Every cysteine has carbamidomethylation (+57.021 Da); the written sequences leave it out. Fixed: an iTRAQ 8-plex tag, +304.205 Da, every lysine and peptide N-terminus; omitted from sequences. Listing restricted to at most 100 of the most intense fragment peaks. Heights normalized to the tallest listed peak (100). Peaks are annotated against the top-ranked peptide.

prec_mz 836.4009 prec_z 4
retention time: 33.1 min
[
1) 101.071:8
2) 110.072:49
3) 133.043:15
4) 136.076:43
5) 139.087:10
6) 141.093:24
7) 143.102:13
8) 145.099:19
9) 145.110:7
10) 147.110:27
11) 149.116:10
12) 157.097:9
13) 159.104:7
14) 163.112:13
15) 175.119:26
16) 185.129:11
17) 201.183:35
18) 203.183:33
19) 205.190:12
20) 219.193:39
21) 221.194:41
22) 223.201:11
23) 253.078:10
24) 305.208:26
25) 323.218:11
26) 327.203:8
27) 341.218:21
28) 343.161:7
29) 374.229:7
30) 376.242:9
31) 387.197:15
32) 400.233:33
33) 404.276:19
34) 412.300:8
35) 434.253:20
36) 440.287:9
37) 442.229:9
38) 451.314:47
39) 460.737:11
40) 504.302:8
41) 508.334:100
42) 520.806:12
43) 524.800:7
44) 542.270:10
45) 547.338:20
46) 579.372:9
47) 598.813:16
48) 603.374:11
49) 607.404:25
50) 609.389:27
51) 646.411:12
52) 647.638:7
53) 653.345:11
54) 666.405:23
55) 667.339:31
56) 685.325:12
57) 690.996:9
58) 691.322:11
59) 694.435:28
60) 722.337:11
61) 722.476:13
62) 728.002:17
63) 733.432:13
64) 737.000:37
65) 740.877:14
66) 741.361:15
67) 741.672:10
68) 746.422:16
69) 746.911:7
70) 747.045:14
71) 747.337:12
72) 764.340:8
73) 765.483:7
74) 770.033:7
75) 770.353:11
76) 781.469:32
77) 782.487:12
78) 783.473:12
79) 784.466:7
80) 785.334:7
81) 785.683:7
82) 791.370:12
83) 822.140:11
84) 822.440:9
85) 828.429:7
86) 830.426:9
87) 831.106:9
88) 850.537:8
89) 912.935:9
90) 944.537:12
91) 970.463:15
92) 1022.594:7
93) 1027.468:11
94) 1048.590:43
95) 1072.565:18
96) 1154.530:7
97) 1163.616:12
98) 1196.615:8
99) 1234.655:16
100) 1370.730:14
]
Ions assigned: imm(Q) = 101.071, imm(H) = 110.072, imm(C(cam)) = 133.043, imm(Y) = 136.076, y1 = 451.314, b5²⁺ = 460.737, y2 = 508.334, b6²⁺ = 542.270, b7²⁺ = 598.813, y3 = 607.404, b8²⁺ = 667.339, b14³⁺ = 685.325, y4 = 694.435, b15³⁺ = 728.002, b9²⁺ = 740.877, y5 = 781.469, b12²⁺ = 912.935, y6 = 944.537, b13²⁺ = 970.463, b14²⁺ = 1027.468, b7 = 1196.615
Assignment: TNERDYIHFTQDDNQGCYSSVGK
Confidence in the match: near certain, 99%
Elemental formula: C128[13C]14H216N40[15N]2O49S
Bonds covered: 15 of 22
Observed mass: 3341.574 Da
Order not shown by the fragments: T1-D5, T10-D12, G16-C17

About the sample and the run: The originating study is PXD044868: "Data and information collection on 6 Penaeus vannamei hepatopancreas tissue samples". Species of origin: Penaeus vannamei. Sample details: material: hepatopancreas; treatment: white spot syndrome virus infection; time: 12 h post infection. The digestion used trypsin. The instrument in this experiment was Q Exactive HF.